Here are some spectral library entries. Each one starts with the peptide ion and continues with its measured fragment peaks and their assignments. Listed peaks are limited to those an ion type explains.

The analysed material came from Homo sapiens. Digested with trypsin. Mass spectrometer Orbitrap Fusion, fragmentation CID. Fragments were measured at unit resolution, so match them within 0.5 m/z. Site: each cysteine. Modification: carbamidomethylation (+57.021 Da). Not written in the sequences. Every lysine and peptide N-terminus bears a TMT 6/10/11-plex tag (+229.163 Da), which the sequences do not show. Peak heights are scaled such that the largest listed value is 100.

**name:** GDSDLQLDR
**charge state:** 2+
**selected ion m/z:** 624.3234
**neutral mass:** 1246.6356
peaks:
- 604.2: 100 "b4"
- 644.3: 85 "y5"
- 1073.5: 37 "b8"
- 402.2: 36 "b2"
- 846.4: 28 "y7"
- 645.3: 25 "y5 13C"
- 605.3: 24 "b4 13C"
- 615.5: 24 "precursor-H2O++"
- 845.4: 19 "b6"
- 1074.4: 18 "b8 13C"
- 461.2: 14 "a3"
- 717.3: 10 "b5"
- 847.4: 9 "y7 13C"
- 403.2: 7 "y3"
- 386.2: 7 "y3-NH3"
- 531.2: 6 "y4"
- 958.5: 6 "b7"
- 273.1: 5 "y2-NH3"
- 586.4: 4 "b4-H2O"
- 943.4: 3 "y8-H2O"
- 489.3: 3 "b3"
- 959.5: 3 "b7 13C"
- 287.1: 3 "b1"
- 718.4: 3 "b5 13C"
Posterior probability: 99%

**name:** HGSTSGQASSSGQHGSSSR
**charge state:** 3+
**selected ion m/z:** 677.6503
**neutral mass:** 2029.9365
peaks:
- 493.2: 100 "y5"
- 478.4: 78 "b8++"
- 630.3: 77 "y6"
- 815.5: 41 "y8"
- 1076.5: 39 "y11"
- 770.1: 35 "b14++"
- 538.9: 33 "y11++"
- 989.5: 32 "y10"
- 902.6: 32 "y9"
- 756.4: 30 "b6"
- 798.4: 29 "b15++ or y8-NH3"
- 671.9: 25 "precursor-H2O+++"
- 494.4: 24 "y5 13C"
- 955.6: 24 "b8"
- 884.4: 24 "b7"
- 761.0: 20 "y16++ or b14-H2O++"
- 612.2: 19 "b4 or y6-H2O"
- 631.3: 19 "y6 13C"
- 920.2: 18 "b18-H2O++"
- 903.5: 18 "y9 13C"
- 833.1: 17 "y18++ or b16-H2O++"
- 701.5: 17 "b13++ or y15-H2O++"
- 436.2: 17 "y4"
- 574.3: 16 "y12++"
- 816.5: 15 "y8 13C"
- 315.7: 14 "y6++"
- 842.0: 14 "b16++"
- 511.4: 13 "b3"
- 367.3: 13 "b1"
- 956.6: 13 "b8 13C"
- 1077.5: 13 "y11 13C"
- 758.3: 12 "y7"
- 451.9: 12 "y9++"
- 1147.5: 12 "y12"
- 1042.6: 11 "b9"
- 1401.8: 11 "b13"
- 990.5: 10 "y10 13C"
- 565.5: 10 "b10++ or y12-H2O++"
Posterior probability: 99%

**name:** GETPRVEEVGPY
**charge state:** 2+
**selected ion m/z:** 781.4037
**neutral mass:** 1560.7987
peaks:
- 564.4: 100 "b8++ or y5"
- 772.6: 97 "precursor-H2O++"
- 416.2: 55 "b2"
- 691.0: 54 "b11++"
- 499.9: 48 "b7++"
- 1045.5: 45 "y9"
- 517.4: 38 "b3"
- 279.1: 37 "y2"
- 1146.5: 37 "y10"
- 642.5: 35 "b10++"
- 614.0: 33 "b9++"
- 336.1: 31 "y3"
- 1283.7: 27 "b10"
- 1046.6: 26 "y9 13C"
- 1226.8: 23 "b9"
- 388.2: 21 "a2"
- 1147.5: 16 "y10 13C"
- 753.4: 14 "b5-NH3"
- 770.4: 14 "b5"
- 1266.7: 13 "b10-NH3"
- 1284.7: 12 "b10 13C"
- 287.2: 12 "b1"
- 518.3: 11 "b3 13C"
- 489.3: 11 "a3"
- 998.6: 10 "b7"
- 417.3: 10 "b2 13C"
Posterior probability: 99%